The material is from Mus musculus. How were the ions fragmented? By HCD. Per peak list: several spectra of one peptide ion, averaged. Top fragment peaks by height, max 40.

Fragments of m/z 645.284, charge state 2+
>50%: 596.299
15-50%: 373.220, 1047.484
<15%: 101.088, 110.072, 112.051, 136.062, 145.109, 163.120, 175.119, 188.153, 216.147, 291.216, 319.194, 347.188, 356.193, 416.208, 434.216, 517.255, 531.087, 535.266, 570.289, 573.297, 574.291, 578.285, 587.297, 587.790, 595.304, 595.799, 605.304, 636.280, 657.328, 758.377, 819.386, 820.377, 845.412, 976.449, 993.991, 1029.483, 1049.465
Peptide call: [iTRAQ4plex]-ARTDS[Phospho]TSDGR
Reliability: 45%
Alternatives: [iTRAQ4plex]-ART[Phospho]DSTSDGR 30%; [iTRAQ4plex]-ARTDST[Phospho]SDGR 10%; [iTRAQ4plex]-ARTDSTS[Phospho]DGR 10%
From protein: Cytoplasmic dynein 1 heavy chain 1 (Dync1h1, Q9JHU4)
Organism: Mus musculus
Matched peaks for the first candidate: 175.119 is y1 | 434.216 is y4 | 535.266 is y5 | 216.147 is b1 | 517.255 is y5-H2O | 976.449 is y9-H3PO4 | 570.289 is b4-H2O | 657.328 is b5-H3PO4 | 758.377 is b6-H3PO4 | 845.412 is b7-H3PO4 | 188.153 is a1 | 596.299 is p-H3PO4²⁺ | 636.280 is p-H2O²⁺ | 145.109 is cleaved tag